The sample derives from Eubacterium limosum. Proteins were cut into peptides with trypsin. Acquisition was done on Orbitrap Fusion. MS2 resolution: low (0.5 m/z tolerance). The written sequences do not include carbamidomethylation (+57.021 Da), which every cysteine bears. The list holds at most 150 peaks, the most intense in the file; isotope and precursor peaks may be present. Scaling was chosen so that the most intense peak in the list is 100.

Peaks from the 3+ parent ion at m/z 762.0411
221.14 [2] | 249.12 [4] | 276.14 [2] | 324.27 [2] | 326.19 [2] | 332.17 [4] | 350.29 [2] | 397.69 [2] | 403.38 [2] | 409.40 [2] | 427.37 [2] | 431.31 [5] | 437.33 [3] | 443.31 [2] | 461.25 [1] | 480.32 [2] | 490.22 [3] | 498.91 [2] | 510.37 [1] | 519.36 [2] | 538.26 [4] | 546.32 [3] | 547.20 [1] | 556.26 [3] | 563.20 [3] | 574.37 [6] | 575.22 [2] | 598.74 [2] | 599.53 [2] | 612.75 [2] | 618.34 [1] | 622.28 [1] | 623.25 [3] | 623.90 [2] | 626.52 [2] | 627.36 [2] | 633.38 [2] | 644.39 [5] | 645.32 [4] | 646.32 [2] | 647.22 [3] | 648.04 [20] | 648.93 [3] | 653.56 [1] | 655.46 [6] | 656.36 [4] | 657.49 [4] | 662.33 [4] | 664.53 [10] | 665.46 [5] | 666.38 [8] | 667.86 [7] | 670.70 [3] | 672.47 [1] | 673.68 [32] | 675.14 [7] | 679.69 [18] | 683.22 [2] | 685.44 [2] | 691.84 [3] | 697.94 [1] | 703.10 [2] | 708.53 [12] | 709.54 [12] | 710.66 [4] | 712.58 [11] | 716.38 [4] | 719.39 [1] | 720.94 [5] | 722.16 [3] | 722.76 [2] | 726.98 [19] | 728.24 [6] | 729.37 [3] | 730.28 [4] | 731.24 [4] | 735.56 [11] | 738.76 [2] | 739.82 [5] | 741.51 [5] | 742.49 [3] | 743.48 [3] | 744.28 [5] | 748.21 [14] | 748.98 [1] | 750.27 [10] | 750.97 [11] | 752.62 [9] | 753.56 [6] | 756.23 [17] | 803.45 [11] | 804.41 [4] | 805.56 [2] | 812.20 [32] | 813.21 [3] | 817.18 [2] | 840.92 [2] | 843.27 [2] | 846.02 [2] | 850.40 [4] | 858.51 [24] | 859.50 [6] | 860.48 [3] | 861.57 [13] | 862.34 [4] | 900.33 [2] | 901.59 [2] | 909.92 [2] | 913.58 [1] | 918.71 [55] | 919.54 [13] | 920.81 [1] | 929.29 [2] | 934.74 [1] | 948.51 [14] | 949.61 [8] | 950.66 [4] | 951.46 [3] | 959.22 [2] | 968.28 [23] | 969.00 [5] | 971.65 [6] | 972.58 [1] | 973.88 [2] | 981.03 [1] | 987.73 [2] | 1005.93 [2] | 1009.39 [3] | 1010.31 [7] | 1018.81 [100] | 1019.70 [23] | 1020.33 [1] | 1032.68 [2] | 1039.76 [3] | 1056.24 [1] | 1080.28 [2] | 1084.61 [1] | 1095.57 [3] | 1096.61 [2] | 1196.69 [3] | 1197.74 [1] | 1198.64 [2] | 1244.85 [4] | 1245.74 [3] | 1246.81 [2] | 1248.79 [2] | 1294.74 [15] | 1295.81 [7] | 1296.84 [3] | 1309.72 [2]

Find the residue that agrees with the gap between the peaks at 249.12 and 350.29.
The separation is 101.17, consistent with threonine (T) at residue mass 101.05.

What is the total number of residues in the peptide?
20 amino acid residues.

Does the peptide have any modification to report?
No modifications to list.

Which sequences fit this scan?
TFTVNVQAEAVQSDHFTPHR (confidence 98%)

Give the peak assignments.
- 221.14: a2
- 249.12: b2
- 350.29: b3
- 563.20: b5
- 648.04: y11^2
- 662.33: b6
- 679.69: y18^3 or b13-18^2
- 712.58: y12^2
- 748.21: y13^2
- 756.23: prec-18^3
- 812.20: y14^2
- 861.57: y15^2 or b8
- 918.71: y16^2
- 968.28: y17^2
- 1018.81: y18^2
- 1294.74: y11
- 1295.81: y11+i

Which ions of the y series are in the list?
y11, y12, y13, y14, y16, y17 and y18.